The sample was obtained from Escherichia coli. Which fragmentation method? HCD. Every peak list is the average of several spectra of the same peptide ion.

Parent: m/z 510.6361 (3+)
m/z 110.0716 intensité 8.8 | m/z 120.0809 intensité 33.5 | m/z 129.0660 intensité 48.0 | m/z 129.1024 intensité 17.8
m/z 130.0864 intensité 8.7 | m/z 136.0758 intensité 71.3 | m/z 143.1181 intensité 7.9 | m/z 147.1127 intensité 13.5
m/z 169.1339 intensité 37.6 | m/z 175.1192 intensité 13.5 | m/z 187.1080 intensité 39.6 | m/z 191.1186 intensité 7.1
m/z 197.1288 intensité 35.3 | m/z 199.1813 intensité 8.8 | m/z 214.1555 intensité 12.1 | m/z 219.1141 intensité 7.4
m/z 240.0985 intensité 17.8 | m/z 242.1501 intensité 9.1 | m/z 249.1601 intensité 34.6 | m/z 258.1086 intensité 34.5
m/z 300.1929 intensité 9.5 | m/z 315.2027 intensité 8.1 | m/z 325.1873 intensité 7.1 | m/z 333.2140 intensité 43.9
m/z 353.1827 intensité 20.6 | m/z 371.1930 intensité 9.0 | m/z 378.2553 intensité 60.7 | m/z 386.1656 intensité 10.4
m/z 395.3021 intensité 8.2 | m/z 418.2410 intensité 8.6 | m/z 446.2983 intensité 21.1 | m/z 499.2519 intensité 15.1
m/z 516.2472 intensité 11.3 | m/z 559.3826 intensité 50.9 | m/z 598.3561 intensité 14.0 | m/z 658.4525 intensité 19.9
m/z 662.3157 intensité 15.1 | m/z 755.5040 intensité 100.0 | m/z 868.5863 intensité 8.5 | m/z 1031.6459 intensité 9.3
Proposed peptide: GAEQIYIPVLIK[Carboxymethyl]K
Assignment confidence: 99%
Modifications: carboxymethylation on K12; Molecular formula: C72H120N16O20; Calculated monoisotopic mass: 1528.8865 Da; Matched intensity: 77%; Residues the ladder does not order: G1-A2
Fragment annotation:
129.0660	b2+
129.1024	y1-H2O+
130.0864	y1-NH3+
136.0758	imm Y
147.1127	y1+
169.1339	int. PV-CO
197.1288	int. PV
214.1555	int. QI-CO
240.0985	b3-H2O+
242.1501	int. QI
258.1086	b3+
300.1929	int. IK[Carboxymethyl]
315.2027	y2-H2O+
333.2140	y2+
353.1827	int. EQI-H2O
371.1930	int. EQI
378.2553	y6++
386.1656	b4+
446.2983	y3+
499.2519	b5+
559.3826	y4+
658.4525	y5+
662.3157	b6+
755.5040	y6+
868.5863	y7+
1031.6459	y8+